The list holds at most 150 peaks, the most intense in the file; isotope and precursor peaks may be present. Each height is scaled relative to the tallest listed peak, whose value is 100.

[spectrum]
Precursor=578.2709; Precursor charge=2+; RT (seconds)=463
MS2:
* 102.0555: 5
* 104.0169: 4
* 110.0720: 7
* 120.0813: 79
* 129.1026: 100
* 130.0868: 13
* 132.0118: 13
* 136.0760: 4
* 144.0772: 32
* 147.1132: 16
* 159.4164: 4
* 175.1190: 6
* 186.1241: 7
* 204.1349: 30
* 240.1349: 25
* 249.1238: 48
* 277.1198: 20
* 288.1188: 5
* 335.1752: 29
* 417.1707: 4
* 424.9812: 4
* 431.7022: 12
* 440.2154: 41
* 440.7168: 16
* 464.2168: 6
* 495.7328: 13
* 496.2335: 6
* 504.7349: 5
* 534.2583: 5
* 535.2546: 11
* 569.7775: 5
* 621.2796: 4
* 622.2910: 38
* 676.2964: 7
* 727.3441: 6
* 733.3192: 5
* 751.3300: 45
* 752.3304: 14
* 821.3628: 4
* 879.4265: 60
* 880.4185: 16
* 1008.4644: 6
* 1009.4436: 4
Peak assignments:
  102.0555 immonium E
  120.0813 immonium F
  129.1026 y1-H2O
  130.0868 y1-NH3
  147.1132 y1
  186.1241 y2-H2O
  204.1349 y2
  249.1238 a2
  277.1198 b2
  288.1188 int ESA
  335.1752 y3
  431.7022 y8-NH3^2
  440.2154 y8^2
  440.7168 y8^2 M+1
  464.2168 y4
  495.7328 y9-H2O^2
  496.2335 y9-H2O^2 M+1
  504.7349 y9^2
  534.2583 b4
  535.2546 y5
  621.2796 b5
  622.2910 y6
  733.3192 y7-H2O
  751.3300 y7
  752.3304 y7 M+1
  821.3628 b7
  879.4265 y8
  1008.4644 y9
  1009.4436 b9
Sequences that fit:
- FEKESAEMGK (secure)
Chemical formula: C49H78N12O18S; Precursor error: -0.5 ppm; Explained intensity: 83%; Backbone bonds with an ion: 9 of 9; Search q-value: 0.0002

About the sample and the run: The sample derives from Plasmodium falciparum 3D7. Conditions of this sample: strain: 3D7; material: gametocytes; extract: acid-extracted histones, in-gel digest. Digested with trypsin. Run on Q Exactive Plus.